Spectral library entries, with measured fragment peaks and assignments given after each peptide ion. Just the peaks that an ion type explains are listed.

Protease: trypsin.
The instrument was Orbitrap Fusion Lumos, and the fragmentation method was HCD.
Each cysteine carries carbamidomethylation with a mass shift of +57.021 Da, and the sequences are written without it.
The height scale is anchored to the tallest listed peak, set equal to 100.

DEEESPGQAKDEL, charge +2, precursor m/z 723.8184
217.082,9.89 = a2
243.134,15.92 = y2-H2O
245.077,33.36 = b2
259.092,8.71 = EE internal
374.120,21.99 = b3
503.162,28.53 = b4
504.269,11.70 = y4
572.185,9.79 = b5-H2O
575.305,20.04 = y5
590.195,39.73 = b5
601.782,17.00 = y11++
649.268,12.10 = b12-H2O++
649.760,8.79 = b12-NH3++
658.267,41.40 = b12++
714.807,34.99 = parent-H2O++
715.305,37.92 = parent-NH3++
857.438,100.00 = y8
872.329,12.25 = b8
943.365,12.51 = b9
944.471,42.24 = y9
1071.458,8.39 = b10
1073.514,20.41 = y10
1186.489,10.91 = b11
1202.558,11.54 = y11
1315.534,8.36 = b12
Confidence: 0.99